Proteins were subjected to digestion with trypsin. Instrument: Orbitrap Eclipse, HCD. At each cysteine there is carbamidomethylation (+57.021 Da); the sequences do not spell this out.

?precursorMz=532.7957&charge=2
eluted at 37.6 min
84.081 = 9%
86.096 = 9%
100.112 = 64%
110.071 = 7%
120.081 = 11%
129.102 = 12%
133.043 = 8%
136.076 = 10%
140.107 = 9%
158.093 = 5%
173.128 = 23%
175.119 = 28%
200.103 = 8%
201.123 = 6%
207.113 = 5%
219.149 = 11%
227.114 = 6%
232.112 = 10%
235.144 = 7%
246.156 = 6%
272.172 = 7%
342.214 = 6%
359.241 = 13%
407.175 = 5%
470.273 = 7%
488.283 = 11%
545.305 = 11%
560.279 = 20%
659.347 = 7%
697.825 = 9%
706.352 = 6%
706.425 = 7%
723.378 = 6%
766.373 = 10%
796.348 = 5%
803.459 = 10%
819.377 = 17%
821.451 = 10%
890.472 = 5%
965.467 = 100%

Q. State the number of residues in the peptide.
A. Residue count: 8.

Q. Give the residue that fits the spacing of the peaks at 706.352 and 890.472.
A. The two peaks differ by 184.120; this matches lysine (K) with propionylation, residue mass 184.121.

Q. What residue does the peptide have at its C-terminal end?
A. Arginine, R.

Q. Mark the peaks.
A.
86.096  L/I immonium
120.081  F immonium
158.093  y1-NH3
175.119  y1
227.114  b2-NH3
342.214  y2-NH3
359.241  y2
706.352  b6
706.425  y5
821.451  y6
890.472  b7

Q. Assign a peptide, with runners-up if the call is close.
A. SRDSFLK[Propionyl]R
Est. probability: 90%